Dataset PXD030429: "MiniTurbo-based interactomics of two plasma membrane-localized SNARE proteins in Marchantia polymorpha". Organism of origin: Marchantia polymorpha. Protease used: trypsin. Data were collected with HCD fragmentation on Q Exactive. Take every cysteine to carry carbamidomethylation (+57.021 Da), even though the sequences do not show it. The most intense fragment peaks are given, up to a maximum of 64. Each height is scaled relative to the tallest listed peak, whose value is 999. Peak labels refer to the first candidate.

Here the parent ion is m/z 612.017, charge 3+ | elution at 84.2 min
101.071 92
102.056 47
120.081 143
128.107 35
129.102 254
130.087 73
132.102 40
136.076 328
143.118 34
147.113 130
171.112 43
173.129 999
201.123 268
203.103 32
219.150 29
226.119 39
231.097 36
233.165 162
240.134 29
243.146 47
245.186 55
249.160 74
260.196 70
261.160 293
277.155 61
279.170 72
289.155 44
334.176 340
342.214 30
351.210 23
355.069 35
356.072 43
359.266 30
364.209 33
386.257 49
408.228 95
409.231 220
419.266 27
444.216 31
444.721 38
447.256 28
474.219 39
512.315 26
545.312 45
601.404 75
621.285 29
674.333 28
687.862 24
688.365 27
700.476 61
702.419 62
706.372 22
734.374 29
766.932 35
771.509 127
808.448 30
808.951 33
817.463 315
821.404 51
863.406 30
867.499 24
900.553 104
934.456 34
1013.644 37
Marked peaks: 102.06: immonium E | 120.08: immonium F | 129.10: y1-H2O | 130.09: y1-NH3 | 143.12: internal AV-CO | 147.11: y1 | 171.11: internal AV | 173.13: a2 | 201.12: b2 | 203.10: internal TE-CO | 231.10: internal TE | 233.17: internal FL-CO | 243.15: internal NK | 260.20: y2 | 261.16: internal FL | 342.21: internal VNK | 359.27: y3 | 386.26: y7(2+) | 474.22: internal TEKD | 545.31: y14(3+) | 601.40: y5 | 674.33: b6 | 700.48: y6 | 702.42: y12(2+) | 766.93: y13(2+) | 771.51: y7 | 808.95: y14-NH3(2+) | 817.46: y14(2+) | 821.40: b7 | 900.55: y8 | 1013.64: y9
Top hit: TVTEKDFLEAVNKVIK - secure
Modifications: none
Elemental formula: C83H140N20O26
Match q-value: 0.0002
Taxon: Marchantia polymorpha
Measured neutral mass: 1833.029 Da